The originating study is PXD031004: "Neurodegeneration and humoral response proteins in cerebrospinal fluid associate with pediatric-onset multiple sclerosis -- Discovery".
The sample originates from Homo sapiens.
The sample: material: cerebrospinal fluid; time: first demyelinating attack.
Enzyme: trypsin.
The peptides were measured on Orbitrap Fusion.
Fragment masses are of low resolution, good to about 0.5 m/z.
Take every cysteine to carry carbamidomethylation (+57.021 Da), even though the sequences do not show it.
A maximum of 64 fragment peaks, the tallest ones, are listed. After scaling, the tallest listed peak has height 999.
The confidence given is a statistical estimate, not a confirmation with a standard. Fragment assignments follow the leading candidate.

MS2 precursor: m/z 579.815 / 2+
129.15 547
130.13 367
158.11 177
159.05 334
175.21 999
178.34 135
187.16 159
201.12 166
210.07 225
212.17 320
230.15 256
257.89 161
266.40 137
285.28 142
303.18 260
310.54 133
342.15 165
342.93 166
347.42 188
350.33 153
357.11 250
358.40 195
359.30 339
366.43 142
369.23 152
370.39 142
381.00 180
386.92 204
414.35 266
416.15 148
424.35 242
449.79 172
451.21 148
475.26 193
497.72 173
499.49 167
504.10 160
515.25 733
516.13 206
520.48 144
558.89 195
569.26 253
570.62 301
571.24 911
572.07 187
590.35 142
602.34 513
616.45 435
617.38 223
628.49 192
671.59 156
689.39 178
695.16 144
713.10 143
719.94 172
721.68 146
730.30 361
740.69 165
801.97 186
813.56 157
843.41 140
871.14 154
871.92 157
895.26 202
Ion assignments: 175.21 -> y1+ +R, 359.30 -> y3+ +AI, 616.45 -> y6+ +GLS, 386.92 -> y7++ +R, 515.25 -> y10++ +GAE, 187.16 -> b2+ +EG, 158.11 -> y1-NH3+, 369.23 -> b4-H2O+, 159.05 -> a2+, 230.15 -> a3+, 571.24 -> prec-H2O++, 617.38 -> y6+ M+1
Assignment: EGAERGLSAIR
Confidence: very high, 99%
Other candidates: none close
Modifications: none
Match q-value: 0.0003
From protein: Apolipoprotein E (APOE, P02649)
Protein positions: 186-196
Organism: Homo sapiens
Neutral mass: 1157.615 Da